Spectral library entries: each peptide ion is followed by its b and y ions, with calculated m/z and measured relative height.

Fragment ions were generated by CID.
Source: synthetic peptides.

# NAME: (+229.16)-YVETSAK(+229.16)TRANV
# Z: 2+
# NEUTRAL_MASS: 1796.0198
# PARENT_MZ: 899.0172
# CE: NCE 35
# m/z,rel_int,annotation
393.2336,7,b1
459.2674,1,y4
492.3019,13,b2
560.3151,5,y5
588.8485,9,y9²⁺
619.3633,2,b7²⁺
621.3445,23,b3
653.3698,2,y10²⁺
669.8871,3,b8²⁺
702.9041,2,y11²⁺
722.3922,11,b4
747.9377,28,b9²⁺
783.4562,11,b10²⁺
809.4243,8,b5
840.4777,100,b11²⁺
880.4614,10,b6
917.5730,8,y6
988.6101,10,y7
1075.6421,13,y8
1176.6898,28,y9
1237.7192,7,b7
1305.7324,16,y10
1338.7670,3,b8
1404.8008,11,y11
$$$$

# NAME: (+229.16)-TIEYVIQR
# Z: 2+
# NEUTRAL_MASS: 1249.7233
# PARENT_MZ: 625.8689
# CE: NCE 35
# m/z,rel_int,annotation
303.1775,22,y2
331.2179,29,b1
339.7003,2,y5²⁺
404.2216,1,y6²⁺
416.2616,15,y3
444.3019,23,b2
460.7636,2,y7²⁺
515.3300,9,y4
573.3445,71,b3
678.3933,63,y5
736.4079,54,b4
807.4359,32,y6
835.4763,100,b5
920.5200,40,y7
948.5604,53,b6
1076.6189,42,b7
$$$$

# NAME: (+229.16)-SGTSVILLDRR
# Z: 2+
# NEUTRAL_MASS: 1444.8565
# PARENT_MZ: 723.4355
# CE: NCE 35
# m/z,rel_int,annotation
317.2022,1,b1
331.2201,45,y2
446.2470,1,y3
475.2714,2,b3
562.3034,2,b4
565.3380,2,y10²⁺
636.3797,28,b10²⁺
661.3718,6,b5
672.4152,2,y5
774.4559,5,b6
887.5400,5,b7
1000.6240,5,b8
1072.6473,2,y9
1115.6510,100,b9
1271.7521,41,b10
$$$$

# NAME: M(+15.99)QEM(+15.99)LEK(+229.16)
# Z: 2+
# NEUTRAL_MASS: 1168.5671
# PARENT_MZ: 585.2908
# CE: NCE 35
# m/z,rel_int,annotation
276.1013,23,b2
376.2757,100,y1
383.2225,3,y4²⁺
405.1439,24,b3
447.7438,10,y5²⁺
505.3183,89,y2
552.1793,23,b4
618.4024,43,y3
665.2633,26,b5
765.4378,47,y4
794.3059,34,b6
894.4804,41,y5
$$$$